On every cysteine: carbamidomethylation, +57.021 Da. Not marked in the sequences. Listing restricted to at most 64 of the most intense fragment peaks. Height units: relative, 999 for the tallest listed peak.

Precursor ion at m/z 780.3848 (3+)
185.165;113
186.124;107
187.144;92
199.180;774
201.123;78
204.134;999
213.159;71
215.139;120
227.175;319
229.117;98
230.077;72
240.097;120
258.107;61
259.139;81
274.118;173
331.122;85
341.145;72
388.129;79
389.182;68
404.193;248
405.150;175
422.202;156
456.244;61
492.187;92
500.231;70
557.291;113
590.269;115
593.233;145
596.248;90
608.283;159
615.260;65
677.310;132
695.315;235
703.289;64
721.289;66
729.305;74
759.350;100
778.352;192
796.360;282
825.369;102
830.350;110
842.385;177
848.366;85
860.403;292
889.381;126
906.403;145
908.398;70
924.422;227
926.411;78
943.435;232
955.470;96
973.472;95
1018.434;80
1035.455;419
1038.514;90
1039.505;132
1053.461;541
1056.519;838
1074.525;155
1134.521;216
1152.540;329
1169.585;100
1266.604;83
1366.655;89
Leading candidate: LINDTSDTLTLVEQTSWW[+31.9898]GK (fairly high, 90%)
Modified residues: dioxidation on W18
Molecular formula: C103H159N25O37
Mass error: -0.1 ppm
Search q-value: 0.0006
Source protein: Fruit body lectin homologue (tap1, Q50IV4)
Taxon: Sordaria macrospora
Order not fixed by the main ion series: N3-D4, S6-D7, G19-K20
Fragment annotation:
185.165: internal LV-CO
186.124: y2-H2O
187.144: internal TL-CO
199.180: a2
201.123: internal VE-CO
204.134: y2
213.159: internal LV
215.139: internal TL
227.175: b2
229.117: internal VE
230.077: internal ND
240.097: internal EQ-H2O
258.107: internal EQ
274.118: internal SW
331.122: internal NDT
404.193: y3-H2O
422.202: y3
456.244: b4
492.187: internal SWW[+31.9898]
557.291: b5
590.269: y4-H2O
593.233: internal TSWW[+31.9898]
608.283: y4
677.310: y5-H2O
695.315: y5
759.350: b7
778.352: y6-H2O
796.360: y6
842.385: b8-H2O
860.403: b8
906.403: y7-H2O
924.422: y7
955.470: b9-H2O
973.472: b9
1035.455: y8-H2O
1053.461: y8
1056.519: b10-H2O
1074.525: b10
1134.521: y9-H2O
1152.540: y9
1169.585: b11-H2O
1366.655: y11

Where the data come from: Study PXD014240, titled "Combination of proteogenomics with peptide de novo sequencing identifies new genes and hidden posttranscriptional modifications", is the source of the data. The biological source of the sample is Sordaria macrospora. Conditions of this sample: strain: R19027 (wild type); genotype: wild type; genome: PRJNA391581; material: mycelium; time: 7 days; medium: BMM liquid medium; method: trypsin digestion, pH 8. For digestion, trypsin was used.